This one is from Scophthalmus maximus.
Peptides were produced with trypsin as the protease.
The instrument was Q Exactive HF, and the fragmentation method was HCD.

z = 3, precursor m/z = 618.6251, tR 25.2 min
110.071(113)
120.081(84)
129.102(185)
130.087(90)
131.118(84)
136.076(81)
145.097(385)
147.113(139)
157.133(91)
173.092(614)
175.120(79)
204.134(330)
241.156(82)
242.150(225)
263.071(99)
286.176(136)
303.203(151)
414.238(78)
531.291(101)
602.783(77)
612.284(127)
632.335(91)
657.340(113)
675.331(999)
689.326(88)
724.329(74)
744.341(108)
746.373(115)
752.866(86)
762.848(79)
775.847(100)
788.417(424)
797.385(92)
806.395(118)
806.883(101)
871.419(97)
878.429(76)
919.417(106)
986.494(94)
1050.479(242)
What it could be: {"TAIQTAAM(+15.99)DM(+15.99)LGGEEVGK": "99%"}
Formula: C75H128N20O30S2 | Calculated mass: 1852.8547 Da | Precursor mass error: -0.6 ppm | Explained intensity: 66% | Backbone bonds with an ion: 10 of 17 | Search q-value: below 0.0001 | Measured neutral mass: 1852.853 Da | Order not fixed by the main ion series: T1-A2, T5-M8, G12-E15
Peak identities: 129.10 is y1-H2O | 130.09 is y1-NH3 | 145.10 is a2 | 147.11 is y1 | 173.09 is b2 | 204.13 is y2 | 242.15 is internal IQ | 263.07 is internal M(+15.99)D | 286.18 is b3 | 303.20 is y3 | 414.24 is b4 | 675.33 is y7 | 775.85 is y15-H2O^2 | 788.42 is y8 | 919.42 is b9 | 1050.48 is y10